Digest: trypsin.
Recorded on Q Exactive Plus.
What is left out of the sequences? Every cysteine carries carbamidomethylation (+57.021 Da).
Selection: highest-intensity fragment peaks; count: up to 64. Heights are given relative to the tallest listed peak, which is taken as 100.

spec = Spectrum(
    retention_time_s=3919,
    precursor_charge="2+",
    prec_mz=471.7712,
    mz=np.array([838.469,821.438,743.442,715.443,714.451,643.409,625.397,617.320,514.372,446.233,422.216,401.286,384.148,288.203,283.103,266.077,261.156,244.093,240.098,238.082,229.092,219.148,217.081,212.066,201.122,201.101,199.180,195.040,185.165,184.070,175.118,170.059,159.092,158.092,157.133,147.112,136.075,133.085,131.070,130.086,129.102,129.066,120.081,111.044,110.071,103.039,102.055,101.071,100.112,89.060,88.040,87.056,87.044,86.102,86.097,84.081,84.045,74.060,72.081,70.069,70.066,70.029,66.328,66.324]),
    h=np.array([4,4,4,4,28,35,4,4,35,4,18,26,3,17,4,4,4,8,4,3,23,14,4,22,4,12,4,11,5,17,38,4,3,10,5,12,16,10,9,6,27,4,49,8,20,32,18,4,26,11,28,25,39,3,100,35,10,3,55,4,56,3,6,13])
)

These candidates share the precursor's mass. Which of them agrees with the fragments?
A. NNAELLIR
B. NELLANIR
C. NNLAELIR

Chosen: A (NNAELLIR).

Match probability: 99%
Marked peaks: 175.118 (y1), 288.203 (y2), 401.286 (y3), 514.372 (y4), 643.409 (y5), 714.451 (y6), 229.092 (b2), 158.092 (y1-NH3), 625.397 (y5-H2O), 212.066 (b2-NH3), 283.103 (b3-NH3), 87.056 (a1), 201.101 (a2), 84.045 (immonium E-H2O), 86.097 (immonium L/I), 102.055 (immonium E)